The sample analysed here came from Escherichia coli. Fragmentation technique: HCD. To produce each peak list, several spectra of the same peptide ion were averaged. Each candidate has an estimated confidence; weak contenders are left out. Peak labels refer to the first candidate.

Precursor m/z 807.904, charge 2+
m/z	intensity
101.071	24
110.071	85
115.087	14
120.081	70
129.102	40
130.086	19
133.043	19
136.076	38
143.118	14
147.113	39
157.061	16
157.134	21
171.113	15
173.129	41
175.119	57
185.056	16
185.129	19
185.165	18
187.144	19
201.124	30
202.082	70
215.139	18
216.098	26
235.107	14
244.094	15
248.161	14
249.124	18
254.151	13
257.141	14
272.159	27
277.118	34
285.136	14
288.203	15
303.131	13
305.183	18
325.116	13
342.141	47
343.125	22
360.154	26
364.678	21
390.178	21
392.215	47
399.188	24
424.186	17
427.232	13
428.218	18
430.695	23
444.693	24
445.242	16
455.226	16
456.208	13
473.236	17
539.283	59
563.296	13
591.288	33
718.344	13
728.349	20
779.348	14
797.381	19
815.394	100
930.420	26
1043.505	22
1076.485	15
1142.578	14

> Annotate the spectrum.
- 815.39: y7
- 202.08: b2
- 120.08: immonium F
- 539.28: y5
- 392.22: y4
- 342.14: b4-H2O
- 129.10: y1-H2O
- 147.11: y1
- 136.08: immonium Y
- 277.12: int. PY[+15.9949]
- 272.16: int. TGL
- 360.15: b4
- 930.42: y8
- 216.10: int. NT
- 343.13: b4-NH3
- 1043.51: y9
- 130.09: y1-NH3
- 797.38: y7-H2O
- 249.12: int. PY[+15.9949]-CO
- 305.18: y3
- 473.24: b5
- 424.19: int. PY[+15.9949]F
- 445.24: a5
- 455.23: b5-H2O
- 185.06: b2-NH3
- 171.11: int. GL
- 143.12: int. GL-CO
- 235.11: int. FS
- 1142.58: y10
- 248.16: y2
- 718.34: y6
- 303.13: b3
- 456.21: b5-NH3
- 254.15: int. TGL-H2O

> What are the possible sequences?
SNTGLVIDPY[+15.9949]FSGTK [0.99]

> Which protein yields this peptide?
Glycerol kinase (glpK, P0A6F3), residues 127 to 141.

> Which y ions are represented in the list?
y1, y2, y3, y4, y5, y6, y7, y8, y9 and y10.